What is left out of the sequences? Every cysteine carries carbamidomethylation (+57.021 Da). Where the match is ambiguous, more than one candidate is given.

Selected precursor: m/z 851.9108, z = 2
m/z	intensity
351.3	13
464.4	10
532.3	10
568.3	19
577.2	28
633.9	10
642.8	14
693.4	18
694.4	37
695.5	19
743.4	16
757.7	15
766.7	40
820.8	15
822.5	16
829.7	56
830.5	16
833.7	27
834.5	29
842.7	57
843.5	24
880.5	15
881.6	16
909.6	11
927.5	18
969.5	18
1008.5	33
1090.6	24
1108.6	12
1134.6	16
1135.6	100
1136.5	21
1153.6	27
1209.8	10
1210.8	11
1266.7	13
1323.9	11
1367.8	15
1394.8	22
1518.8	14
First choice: AVFTMPETMSQER(+10)R(+10) [almost certain, 99%]
Mods: a heavy SILAC label on R13 and a heavy SILAC label on R14
Formula: C58[13C]12H115N13[15N]8O23S2
Calculated mass: 1701.8081 Da
Error: -0.6 ppm
Share of listed intensity explained: 35%
Precursor neutral mass: 1701.807 Da
Assignments: 351.3 is y2, 464.4 is y7^2, 532.3 is b5-H2O, 577.2 is y9^2, 633.9 is y10-H2O^2, 642.8 is y10^2, 693.4 is y11^2, 766.7 is y12^2, 842.7 is prec-H2O^2, 909.6 is y7-H2O, 927.5 is y7, 1008.5 is b9, 1153.6 is y9, 1266.7 is y10-H2O, 1518.8 is b13

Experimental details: The sample was prepared from Staphylococcus aureus subsp. aureus str. Newman. Experimental condition: strain: Newman; material: cells; medium: chemically defined medium without methionine; treatment: methionine addition after methionine deprivation; dose: 10 mM methionine. Cleavage enzyme: trypsin. Fragment m/z values are accurate only to about 0.5.